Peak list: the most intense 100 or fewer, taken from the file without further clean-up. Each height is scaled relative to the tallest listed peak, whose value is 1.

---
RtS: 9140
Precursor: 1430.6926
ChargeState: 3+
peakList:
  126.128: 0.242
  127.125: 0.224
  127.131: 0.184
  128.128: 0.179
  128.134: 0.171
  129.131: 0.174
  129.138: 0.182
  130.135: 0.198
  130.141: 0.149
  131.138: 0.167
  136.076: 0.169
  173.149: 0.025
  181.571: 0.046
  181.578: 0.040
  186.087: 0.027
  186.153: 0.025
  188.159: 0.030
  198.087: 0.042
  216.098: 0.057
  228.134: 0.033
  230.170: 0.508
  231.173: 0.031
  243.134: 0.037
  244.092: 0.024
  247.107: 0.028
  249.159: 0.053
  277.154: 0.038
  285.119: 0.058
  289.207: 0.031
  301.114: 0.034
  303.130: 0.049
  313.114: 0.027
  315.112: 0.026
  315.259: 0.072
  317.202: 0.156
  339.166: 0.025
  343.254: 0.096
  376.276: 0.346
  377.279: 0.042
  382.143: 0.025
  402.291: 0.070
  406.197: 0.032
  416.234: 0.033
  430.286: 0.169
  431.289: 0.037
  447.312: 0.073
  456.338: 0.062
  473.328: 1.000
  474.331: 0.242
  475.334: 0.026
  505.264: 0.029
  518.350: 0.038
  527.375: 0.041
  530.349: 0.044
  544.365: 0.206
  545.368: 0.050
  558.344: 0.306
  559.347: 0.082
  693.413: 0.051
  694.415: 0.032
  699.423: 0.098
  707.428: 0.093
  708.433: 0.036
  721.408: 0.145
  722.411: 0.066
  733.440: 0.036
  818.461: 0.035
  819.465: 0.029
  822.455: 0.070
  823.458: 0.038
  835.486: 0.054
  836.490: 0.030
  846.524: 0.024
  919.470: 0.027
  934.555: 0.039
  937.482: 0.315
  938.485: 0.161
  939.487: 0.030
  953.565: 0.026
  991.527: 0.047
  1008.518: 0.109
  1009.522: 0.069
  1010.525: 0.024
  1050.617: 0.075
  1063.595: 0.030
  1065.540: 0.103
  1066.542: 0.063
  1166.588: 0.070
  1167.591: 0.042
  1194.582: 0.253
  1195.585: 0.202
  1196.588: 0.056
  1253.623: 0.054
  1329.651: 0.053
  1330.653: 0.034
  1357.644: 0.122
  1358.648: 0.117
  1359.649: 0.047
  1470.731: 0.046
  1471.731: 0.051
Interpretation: (tmt)-SIQYTDAGEYIC(cam)TASNTIGQDSQSMYLEVQYAPK(tmt)
Est. probability: 99%
PTMs: a TMT 6/10/11-plex tag on the N-terminus, carbamidomethylation on C12 and a TMT 6/10/11-plex tag on K34
Chemical formula: C181[13C]8H291N43[15N]2O64S2
Theoretical neutral mass: 4289.0550 Da
Precursor mass error: +0.2 ppm
Intensity explained: 89%
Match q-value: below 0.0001
Measured neutral mass: 4289.056 Da
Interpreted peaks:
y(2) 473.328
tag ion 230.170
y(1) 376.276
b(6) 937.482
b(3) 558.344
b(9) 1194.582
reporter ion 126.128
y(2)+i 474.331
reporter ion 127.125
y(3) 544.365
b(9)+i 1195.585
reporter ion 130.135
reporter ion 127.131
reporter ion 129.138
reporter ion 128.128
reporter ion 129.131
reporter ion 128.134
b(2) 430.286
Imm-Y 136.076
reporter ion 131.138
b(6)+i 938.485
b(1) 317.202
reporter ion 130.141
b(4) 721.408
b(10) 1357.644
b(10)+i 1358.648
b(7) 1008.518
b(8) 1065.540
y(4) 707.428
b(3)+i 559.347
b(5) 822.455
a(9) 1166.588
a(2) 402.291
b(7)+i 1009.522
b(4)+i 722.411
b(8)+i 1066.542
int. SNT-H2O 285.119
int. NT 216.098
b(9)+2i 1196.588
y(5) 835.486
a(10) 1329.651
int. YI-CO 249.159
a(4) 693.413
b(11)+i 1471.731
y(3)+i 545.368
int. SNT 303.130
b(10)+2i 1359.649
b(11) 1470.731
a(3) 530.349
int. NT-H2O 198.087
a(9)+i 1167.591
y(1)+i 377.279
y(6) 934.555
int. YI 277.154
b(5)+i 823.458
b(2)+i 431.289
int. LE 243.134
y(4)+i 708.433
y(5)-NH3 818.461
a(10)+i 1330.653
int. GQD 301.114
int. VQ 228.134
a(4)+i 694.415
int. EYI 406.197
tag ion+i 231.173
a(1) 289.207
y(7) 1063.595
b(6)+2i 939.487
y(5)+i 836.490
y(5)-NH3+i 819.465
int. YLEV 505.264
int. GQ 186.087
b(6)-H2O 919.470
y(2)+2i 475.334
int. SMY 382.143
b(7)+2i 1010.525
int. QD 244.092

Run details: Taxonomy: Mus musculus. Sample conditions: strain: C57BL/6J background; material: hippocampus; time: postnatal day 20; extract: total proteome (phospho-enrichment flow-through), high-pH reversed-phase fraction; tmt mix: 5 control and 5 Ndr1/2 double knockout hippocampi; fraction: high-pH fraction 4. The proteins were cleaved with trypsin. Instrument = Orbitrap Eclipse; fragmentation = HCD.